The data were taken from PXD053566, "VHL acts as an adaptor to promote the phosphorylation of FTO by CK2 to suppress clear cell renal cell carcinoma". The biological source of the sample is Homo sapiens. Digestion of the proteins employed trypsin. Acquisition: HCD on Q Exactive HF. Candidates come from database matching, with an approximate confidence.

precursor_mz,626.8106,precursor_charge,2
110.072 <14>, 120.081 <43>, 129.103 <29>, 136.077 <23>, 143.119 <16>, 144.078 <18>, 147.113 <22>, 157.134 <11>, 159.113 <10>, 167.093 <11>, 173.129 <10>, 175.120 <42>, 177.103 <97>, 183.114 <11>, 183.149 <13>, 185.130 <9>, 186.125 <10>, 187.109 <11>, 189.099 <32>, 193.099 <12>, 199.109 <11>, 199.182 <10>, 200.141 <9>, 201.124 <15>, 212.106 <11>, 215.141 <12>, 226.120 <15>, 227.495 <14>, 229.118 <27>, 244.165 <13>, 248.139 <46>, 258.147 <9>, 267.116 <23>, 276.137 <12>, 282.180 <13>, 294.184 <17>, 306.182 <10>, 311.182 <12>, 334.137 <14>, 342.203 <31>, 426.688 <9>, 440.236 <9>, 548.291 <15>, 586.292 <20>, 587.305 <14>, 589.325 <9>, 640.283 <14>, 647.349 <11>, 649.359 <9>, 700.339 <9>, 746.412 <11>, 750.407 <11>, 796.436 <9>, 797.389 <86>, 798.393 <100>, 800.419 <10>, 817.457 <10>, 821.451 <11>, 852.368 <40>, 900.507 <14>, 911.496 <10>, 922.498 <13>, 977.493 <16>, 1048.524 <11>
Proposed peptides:
1. (+57.02)-FAC(+57.02)AVVC(+57.02)IQK (70%)
2. another sequence or form (30%)
Neutral mass: 1251.607 Da
Identified fragments: 120.081 [imm F], 129.103 [y1-H2O], 147.113 [y1], 177.103 [a1], 248.139 [a2], 258.147 [y2-NH3], 276.137 [b2], 548.291 [y4], 647.349 [y5], 746.412 [y6], 800.419 [y7-NH3], 817.457 [y7], 977.493 [y8], 1048.524 [y9]